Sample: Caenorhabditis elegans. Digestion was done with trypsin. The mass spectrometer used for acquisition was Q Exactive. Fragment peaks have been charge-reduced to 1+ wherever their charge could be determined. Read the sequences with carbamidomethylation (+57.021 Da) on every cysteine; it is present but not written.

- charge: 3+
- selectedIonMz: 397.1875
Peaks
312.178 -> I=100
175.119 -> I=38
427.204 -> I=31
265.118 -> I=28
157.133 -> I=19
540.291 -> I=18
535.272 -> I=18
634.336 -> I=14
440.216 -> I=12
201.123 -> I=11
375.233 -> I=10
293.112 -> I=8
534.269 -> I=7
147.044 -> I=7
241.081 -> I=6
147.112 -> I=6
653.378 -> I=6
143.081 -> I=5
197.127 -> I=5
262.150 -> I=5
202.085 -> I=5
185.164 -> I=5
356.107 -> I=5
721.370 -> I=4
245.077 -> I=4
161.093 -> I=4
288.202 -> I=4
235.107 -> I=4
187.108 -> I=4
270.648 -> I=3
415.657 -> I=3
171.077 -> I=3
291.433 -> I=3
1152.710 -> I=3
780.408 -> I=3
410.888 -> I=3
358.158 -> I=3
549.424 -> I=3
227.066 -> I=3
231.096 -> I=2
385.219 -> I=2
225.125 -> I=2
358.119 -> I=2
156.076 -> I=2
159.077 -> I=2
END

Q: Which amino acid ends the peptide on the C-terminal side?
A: R, that is, arginine.

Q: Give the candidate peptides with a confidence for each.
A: YEEDLIDHR
Posterior probability: 99%
Competing matches: none in contention

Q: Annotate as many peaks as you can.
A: 175.12 -> y1; 227.07 -> int ED-H2O; 245.08 -> int ED; 265.12 -> a2; 270.65 -> y4++; 293.11 -> b2; 312.18 -> y2; 358.16 -> int EDL; 427.20 -> y3; 440.22 -> y7-H2O++; 540.29 -> y4; 653.38 -> y5

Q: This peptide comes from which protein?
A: Sorting nexin lst-4 (lst-4, Q8I4E2), residues 297 to 305.

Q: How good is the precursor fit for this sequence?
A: Theory gives m/z 397.1876; the error is then -0.4 ppm.